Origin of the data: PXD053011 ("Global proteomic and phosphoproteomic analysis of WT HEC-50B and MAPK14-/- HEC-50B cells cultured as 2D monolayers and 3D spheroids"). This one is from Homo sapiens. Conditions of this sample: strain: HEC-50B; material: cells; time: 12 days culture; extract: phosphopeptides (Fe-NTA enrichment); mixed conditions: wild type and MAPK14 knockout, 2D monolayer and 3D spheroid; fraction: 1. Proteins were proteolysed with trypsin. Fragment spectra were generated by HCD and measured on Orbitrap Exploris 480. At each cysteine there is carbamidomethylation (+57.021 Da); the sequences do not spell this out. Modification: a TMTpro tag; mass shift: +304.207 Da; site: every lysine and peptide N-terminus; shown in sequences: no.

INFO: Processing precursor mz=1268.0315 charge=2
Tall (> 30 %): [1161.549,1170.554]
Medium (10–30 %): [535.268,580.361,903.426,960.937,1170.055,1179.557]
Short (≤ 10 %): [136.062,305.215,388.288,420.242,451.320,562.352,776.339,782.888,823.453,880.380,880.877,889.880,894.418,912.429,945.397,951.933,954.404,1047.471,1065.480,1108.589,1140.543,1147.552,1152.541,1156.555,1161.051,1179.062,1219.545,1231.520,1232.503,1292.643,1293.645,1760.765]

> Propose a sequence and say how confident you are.
DDGS[Phospho]DRDS[Phospho]DREQDEK
ID confidence: near certain

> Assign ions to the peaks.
{"451.32": "y1 +K", "580.36": "y2 +E", "823.45": "y4 +QD", "1108.59": "y6 +RE", "420.24": "b1 +D", "535.27": "b2 +D", "562.35": "y2-H2O", "1292.64": "y8-H3PO4", "880.38": "y11-NH3++", "776.34": "b5-H3PO4", "1047.47": "b7-H3PO4", "305.22": "tag ion", "880.88": "y11-NH3++ 13C", "1293.65": "y8-H3PO4 13C"}

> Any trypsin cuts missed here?
2 found, after R6 and R10.

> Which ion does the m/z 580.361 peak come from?
m/z 580.361 is assigned as y2, that is, the last 2 residues (EK), charge 1+.